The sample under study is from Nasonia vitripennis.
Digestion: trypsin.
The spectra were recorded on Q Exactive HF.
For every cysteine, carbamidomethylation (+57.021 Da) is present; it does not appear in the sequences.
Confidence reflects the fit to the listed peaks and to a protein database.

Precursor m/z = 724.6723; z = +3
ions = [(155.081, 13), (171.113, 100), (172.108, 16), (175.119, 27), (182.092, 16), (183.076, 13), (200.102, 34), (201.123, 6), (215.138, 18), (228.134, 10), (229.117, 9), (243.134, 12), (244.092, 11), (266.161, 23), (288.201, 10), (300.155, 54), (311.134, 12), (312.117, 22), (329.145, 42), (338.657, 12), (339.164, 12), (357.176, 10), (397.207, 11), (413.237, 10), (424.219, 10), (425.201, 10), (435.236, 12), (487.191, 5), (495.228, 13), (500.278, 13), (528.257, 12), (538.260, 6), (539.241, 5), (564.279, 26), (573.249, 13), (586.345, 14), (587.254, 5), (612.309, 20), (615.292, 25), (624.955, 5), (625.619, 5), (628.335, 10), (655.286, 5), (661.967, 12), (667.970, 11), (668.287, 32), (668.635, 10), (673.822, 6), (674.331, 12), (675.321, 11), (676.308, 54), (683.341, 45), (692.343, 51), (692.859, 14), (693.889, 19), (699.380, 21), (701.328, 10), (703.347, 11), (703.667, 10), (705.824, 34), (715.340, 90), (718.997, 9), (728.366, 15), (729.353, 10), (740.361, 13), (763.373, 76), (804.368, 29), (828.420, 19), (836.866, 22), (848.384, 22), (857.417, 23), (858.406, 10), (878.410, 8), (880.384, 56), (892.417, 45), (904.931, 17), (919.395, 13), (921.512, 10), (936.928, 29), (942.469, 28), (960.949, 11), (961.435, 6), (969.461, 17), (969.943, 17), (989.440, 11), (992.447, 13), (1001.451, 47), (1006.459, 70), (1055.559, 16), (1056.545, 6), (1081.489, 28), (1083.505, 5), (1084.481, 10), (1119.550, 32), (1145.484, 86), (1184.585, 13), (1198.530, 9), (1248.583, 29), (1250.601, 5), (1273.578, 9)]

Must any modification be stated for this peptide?
Yes: oxidation on M16.

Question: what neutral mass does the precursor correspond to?
First m/z − 1.00728, then × 3: 2170.995 Da.

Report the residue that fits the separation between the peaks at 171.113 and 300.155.
The gap comes to 129.042. The residue that fits is glutamate (E), residue mass 129.043.

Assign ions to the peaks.
175.119 = y1 +R | 676.308 = y5 | 338.657 = y5(2+) | 804.368 = y6 +Q | 919.395 = y7 +D | 1145.484 = y9 +PE | 573.249 = y9(2+) | 1273.578 = y10 +K | 705.824 = y11(2+) +H | 836.866 = y13(2+) +FD | 880.384 = y14(2+) +S | 936.928 = y15(2+) +L | 624.955 = y15(3+) | 1001.451 = y16(2+) +E | 667.970 = y16(3+) | 171.113 = b2 +AV | 300.155 = b3 +E | 413.237 = b4 +L | 500.278 = b5 +S | 612.309 = y5-CH4SO | 1081.489 = y9-CH4SO | 673.822 = y11-CH4SO(2+) | 848.384 = y14-CH4SO(2+) | 904.931 = y15-CH4SO(2+) | 992.447 = y16-H2O(2+) | 718.997 = precursor-NH3(3+) | 487.191 = int. SFDH | 528.257 = int. FDHK

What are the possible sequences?
AVELSFDHKPEDQPEM[Oxidation]QR 99%
Likely co-fragmented peptide: QAELNEAQEM[Oxidation]IR (2+, m/z 724.35): 200.102 = b2 | 288.201 = y2 | 329.145 = b3 | 435.236 = y3 | 564.279 = y4 | 692.343 = y5 | 763.373 = y6 | 892.417 = y7 | 1006.459 = y8 | 1119.550 = y9 | 1248.583 = y10